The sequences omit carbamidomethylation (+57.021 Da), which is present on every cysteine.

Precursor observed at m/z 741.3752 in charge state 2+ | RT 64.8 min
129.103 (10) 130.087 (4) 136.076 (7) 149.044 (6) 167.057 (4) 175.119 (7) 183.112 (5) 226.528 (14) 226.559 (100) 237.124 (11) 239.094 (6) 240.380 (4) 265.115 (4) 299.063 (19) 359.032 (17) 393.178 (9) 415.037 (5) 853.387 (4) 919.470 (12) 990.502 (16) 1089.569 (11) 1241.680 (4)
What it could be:
  TYQVAGGILTGMDR, probability 90%
Chemical formula: C63H104N18O21S
Calculated monoisotopic mass: 1480.7344 Da
From protein: Phosphoglycerate mutase-like protein (FOMPIDRAFT_1030641, S8E9J0)
Protein positions: 194-207
Residues whose order the peaks leave open: T1-Y2, G6-D13
Interpreted peaks: 136.076 imm(Y); 175.119 y1; 237.124 a2; 265.115 b2; 393.178 b3; 919.470 y9; 990.502 y10; 1089.569 y11

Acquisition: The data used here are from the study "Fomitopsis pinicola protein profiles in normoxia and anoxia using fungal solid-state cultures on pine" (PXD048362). organism=Fomitopsis pinicola. Cleavage enzyme: trypsin. MS instrument: Orbitrap Exploris 480.